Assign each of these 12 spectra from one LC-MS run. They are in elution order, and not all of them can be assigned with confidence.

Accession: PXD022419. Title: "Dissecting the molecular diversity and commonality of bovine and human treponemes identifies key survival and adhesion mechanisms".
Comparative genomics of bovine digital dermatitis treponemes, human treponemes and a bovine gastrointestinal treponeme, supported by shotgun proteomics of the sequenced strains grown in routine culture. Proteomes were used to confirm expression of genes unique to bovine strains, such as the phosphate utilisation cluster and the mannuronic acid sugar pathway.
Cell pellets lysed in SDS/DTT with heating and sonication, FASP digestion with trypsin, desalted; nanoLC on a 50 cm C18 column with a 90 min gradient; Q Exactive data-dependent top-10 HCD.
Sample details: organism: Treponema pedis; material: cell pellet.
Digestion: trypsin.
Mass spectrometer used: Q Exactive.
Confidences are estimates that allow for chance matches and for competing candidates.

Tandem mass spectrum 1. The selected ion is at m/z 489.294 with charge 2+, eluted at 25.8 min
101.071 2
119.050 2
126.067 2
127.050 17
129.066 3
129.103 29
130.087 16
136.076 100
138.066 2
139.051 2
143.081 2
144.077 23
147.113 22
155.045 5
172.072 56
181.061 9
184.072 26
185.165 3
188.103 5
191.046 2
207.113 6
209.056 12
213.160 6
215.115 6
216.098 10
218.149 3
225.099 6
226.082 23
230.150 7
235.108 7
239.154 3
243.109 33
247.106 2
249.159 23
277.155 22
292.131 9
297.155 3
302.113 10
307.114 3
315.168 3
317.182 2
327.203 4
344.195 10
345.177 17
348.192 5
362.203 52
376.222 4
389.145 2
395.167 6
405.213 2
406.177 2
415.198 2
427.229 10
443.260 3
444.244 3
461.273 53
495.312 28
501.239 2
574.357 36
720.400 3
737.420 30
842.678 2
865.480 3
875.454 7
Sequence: unidentified
Some peaks fit a peptide that may have been co-isolated: NGAYLVNTK (2+, m/z 490.27): y1 147.113, b2 172.072, b3 243.109, y3 362.203, y4 461.273, y5 574.357, y6 737.420, y8 865.480

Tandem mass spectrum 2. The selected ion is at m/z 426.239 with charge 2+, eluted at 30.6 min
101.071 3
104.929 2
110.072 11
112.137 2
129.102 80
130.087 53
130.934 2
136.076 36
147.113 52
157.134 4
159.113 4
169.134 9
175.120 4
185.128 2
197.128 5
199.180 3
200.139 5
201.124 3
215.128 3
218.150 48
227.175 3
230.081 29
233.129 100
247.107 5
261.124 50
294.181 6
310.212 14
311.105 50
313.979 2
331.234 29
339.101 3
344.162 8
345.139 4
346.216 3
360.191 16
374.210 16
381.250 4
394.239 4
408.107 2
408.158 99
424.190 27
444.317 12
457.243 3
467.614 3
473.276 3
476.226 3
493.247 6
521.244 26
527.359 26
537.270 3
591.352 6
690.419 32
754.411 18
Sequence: none found

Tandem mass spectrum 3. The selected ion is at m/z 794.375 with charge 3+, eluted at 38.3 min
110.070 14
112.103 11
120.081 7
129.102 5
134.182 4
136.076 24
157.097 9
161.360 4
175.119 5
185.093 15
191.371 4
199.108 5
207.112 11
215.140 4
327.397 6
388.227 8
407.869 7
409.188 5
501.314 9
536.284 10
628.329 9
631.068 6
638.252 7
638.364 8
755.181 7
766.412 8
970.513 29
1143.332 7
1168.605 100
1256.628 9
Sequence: unassigned

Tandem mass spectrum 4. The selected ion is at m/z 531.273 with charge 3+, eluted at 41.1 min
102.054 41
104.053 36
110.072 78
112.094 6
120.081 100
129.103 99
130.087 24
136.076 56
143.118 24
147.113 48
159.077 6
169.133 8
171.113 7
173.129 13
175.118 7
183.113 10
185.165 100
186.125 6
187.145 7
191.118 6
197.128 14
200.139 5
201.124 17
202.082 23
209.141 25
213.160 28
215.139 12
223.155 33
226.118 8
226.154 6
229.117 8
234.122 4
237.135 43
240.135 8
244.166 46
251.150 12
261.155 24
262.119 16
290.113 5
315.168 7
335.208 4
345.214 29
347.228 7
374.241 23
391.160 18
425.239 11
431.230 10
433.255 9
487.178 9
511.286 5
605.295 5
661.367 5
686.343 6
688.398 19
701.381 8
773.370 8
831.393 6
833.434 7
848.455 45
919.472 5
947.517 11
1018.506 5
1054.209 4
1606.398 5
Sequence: EKLSADEMSNILNK
Chance of being right: 0.90
Stretches of unproven order: E1-E7, S9-N10
Peak identities:
102.054,a1
104.053,M immonium
129.103,y1-H2O
130.087,y1-NH3
147.113,y1
240.135,b2-H2O
244.166,y4(2+)
261.155,y2
315.168,internal SNI
374.241,y3
511.286,b5-H2O
688.398,y6
773.370,b7
Further peaks fit a co-eluting peptide: IVFNEITPK (2+, m/z 530.81): b2 213.160, y3 345.214, y6 701.381, y7 848.455, y8 947.517

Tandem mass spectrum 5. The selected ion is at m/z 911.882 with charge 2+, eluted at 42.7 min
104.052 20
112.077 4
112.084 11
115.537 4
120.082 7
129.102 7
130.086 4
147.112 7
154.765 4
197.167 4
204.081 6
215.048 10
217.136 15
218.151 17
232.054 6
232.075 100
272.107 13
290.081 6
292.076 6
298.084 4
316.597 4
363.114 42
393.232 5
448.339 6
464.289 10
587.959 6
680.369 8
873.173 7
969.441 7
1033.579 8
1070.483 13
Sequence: unassigned

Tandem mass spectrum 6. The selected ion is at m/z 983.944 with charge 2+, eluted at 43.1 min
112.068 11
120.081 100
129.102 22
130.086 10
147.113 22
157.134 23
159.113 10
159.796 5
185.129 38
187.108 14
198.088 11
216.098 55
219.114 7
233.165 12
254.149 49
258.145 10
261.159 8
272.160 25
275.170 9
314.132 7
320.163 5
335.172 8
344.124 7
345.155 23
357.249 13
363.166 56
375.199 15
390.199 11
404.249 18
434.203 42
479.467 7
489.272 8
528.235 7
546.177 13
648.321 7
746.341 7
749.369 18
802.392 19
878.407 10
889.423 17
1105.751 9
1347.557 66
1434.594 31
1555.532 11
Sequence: NTFAVSPMDDSPSEVDQK
Chance of being right: 0.99
Stretches of unproven order: N1-T2, P7-D10, P12-E14
Peak identities:
120.081,F immonium
129.102,y1-H2O
130.086,y1-NH3
147.113,y1
159.113,internal VS-CO
187.108,internal VS
198.088,b2-H2O
216.098,b2
219.114,internal FA
258.145,y2-NH3
275.170,y2
314.132,internal PSE
320.163,internal TFA
335.172,a3
345.155,b3-H2O
363.166,b3
390.199,y3
434.203,b4
489.272,y4
802.392,y7
889.423,y8
1347.557,y12
1434.594,y13

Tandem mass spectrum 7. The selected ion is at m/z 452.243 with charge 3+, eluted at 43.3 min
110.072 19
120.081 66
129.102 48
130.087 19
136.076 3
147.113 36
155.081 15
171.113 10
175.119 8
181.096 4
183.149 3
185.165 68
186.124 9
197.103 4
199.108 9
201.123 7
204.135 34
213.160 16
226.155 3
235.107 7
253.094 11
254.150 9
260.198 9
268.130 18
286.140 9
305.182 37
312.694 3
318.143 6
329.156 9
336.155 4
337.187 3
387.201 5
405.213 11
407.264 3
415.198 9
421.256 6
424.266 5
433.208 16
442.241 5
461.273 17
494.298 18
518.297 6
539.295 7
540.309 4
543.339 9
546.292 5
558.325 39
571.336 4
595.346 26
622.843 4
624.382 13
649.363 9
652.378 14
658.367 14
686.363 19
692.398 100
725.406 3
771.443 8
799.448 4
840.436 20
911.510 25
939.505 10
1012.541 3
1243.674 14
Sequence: none found
Some peaks fit a peptide that may have been co-isolated: IDGRPLFPGVTGK (3+, m/z 452.93): y1 147.113, y2 204.135, b3 286.140, y3 305.182, b4 442.241, y5 461.273, b5 539.295, y6 558.325, b6 652.378, b7 799.448, y12 1243.674

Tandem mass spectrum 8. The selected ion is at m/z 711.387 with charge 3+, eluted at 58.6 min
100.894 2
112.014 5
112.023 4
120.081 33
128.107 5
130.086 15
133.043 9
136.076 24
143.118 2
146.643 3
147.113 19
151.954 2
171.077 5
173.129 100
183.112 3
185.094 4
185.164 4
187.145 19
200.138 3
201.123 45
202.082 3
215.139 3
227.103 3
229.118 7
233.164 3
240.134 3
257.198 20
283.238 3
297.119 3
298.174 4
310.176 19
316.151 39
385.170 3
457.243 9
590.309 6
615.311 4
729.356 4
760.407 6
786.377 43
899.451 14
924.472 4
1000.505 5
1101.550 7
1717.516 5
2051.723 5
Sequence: unknown
Some peaks fit a peptide that may have been co-isolated: SIDLSGC[Carbamidomethyl]TSLTTIGNSAFYK (3+, m/z 712.35): y1 147.113, b2 201.123, y2 310.176, b3 316.151, y3 457.243, y5 615.311, y6 729.356, y7 786.377, y9 1000.505, y10 1101.550

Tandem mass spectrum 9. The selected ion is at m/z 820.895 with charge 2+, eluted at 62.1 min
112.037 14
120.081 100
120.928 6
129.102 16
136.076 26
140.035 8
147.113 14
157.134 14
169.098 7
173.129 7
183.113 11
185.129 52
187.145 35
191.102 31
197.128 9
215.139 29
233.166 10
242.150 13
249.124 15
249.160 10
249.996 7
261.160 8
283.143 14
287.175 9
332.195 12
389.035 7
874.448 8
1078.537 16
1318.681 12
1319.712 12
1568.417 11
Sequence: unknown

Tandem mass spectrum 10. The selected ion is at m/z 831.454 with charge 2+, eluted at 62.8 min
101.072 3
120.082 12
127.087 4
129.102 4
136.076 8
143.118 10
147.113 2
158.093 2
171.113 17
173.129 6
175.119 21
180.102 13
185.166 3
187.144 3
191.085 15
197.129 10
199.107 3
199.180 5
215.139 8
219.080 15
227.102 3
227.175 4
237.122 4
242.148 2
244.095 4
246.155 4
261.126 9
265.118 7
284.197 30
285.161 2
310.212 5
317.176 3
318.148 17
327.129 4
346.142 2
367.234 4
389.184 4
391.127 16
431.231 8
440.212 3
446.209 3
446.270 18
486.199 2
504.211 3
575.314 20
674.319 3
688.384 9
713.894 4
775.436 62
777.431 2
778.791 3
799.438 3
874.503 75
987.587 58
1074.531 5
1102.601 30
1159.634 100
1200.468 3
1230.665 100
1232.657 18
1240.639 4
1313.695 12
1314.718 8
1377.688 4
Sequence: none found
Some peaks fit a peptide that may have been co-isolated: LGIM[Oxidation]AGDIVSIESLAR (2+, m/z 830.95): b2 171.113, y1 175.119, y2 246.155, b3 284.197, b4 431.231, y4 446.270, y5 575.314, b7 674.319, y7 775.436, y8 874.503, y9 987.587, y11 1159.634, y12 1230.665

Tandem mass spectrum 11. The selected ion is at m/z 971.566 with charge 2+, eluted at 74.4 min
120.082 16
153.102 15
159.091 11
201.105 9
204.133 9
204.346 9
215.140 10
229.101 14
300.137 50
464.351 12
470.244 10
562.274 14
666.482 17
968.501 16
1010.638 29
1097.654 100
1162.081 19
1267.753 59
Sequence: VYPMALGISAITPVQLLR
Chance of being right: 0.60
Peak identities:
201.105,internal PM-CO
215.140,internal IT
229.101,internal PM
300.137,internal PMA
470.244,internal PMALG
562.274,b5
1010.638,y9
1097.654,y10
1267.753,y12

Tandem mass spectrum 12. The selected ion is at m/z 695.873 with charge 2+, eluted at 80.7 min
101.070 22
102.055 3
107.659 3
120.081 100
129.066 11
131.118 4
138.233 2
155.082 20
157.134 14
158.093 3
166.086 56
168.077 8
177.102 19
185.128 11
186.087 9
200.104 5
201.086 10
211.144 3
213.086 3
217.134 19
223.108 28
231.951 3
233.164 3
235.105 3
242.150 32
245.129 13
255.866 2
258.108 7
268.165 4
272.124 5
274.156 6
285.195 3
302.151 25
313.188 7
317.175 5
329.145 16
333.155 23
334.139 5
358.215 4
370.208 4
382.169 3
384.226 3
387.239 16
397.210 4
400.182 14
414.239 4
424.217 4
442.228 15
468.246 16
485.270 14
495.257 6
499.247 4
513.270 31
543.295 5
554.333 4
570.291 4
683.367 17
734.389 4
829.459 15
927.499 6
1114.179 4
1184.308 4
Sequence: unknown